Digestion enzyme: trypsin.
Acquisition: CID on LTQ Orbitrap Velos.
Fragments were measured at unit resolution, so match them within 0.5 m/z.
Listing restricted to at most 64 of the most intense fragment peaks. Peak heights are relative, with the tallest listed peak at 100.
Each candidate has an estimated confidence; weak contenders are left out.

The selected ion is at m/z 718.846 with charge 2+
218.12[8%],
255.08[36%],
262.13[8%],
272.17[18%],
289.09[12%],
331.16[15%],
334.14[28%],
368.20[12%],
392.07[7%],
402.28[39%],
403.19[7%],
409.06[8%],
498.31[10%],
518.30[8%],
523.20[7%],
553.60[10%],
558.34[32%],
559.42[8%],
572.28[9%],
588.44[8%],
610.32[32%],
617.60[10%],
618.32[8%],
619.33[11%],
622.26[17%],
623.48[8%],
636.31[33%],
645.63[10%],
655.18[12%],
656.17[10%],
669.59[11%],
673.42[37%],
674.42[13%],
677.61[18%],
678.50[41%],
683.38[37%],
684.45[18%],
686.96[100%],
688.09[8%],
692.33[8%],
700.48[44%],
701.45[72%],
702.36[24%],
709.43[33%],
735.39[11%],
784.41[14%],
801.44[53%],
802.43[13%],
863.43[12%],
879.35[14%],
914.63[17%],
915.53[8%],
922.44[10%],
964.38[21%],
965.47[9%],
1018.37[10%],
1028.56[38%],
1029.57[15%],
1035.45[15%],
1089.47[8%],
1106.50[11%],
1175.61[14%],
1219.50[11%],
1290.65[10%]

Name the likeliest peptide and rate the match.
M[Oxidation]NM[Oxidation]NLQDGVALAK - 99%

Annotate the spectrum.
[(218.12, "y2"), (262.13, "b2"), (331.16, "y3"), (392.07, "b3-NH3"), (402.28, "y4"), (403.19, "y4 isotope"), (409.06, "b3"), (523.20, "b4"), (558.34, "y6"), (559.42, "y6 isotope"), (588.44, "y11++"), (618.32, "b5-H2O"), (619.33, "b5-NH3"), (636.31, "b5"), (645.63, "y12++"), (673.42, "y7"), (674.42, "y7 isotope"), (709.43, "prec-H2O++"), (784.41, "y8-NH3"), (801.44, "y8"), (802.43, "y8 isotope"), (879.35, "b7"), (914.63, "y9"), (915.53, "y9 isotope"), (1018.37, "b9-NH3"), (1028.56, "y10"), (1029.57, "y10 isotope"), (1035.45, "b9"), (1089.47, "b10-NH3"), (1106.50, "b10"), (1175.61, "y11"), (1219.50, "b11"), (1290.65, "b12")]

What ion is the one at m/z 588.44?
The peak at m/z 588.44 is y11++: the last 11 residues (MNLQDGVALAK), charge 2+.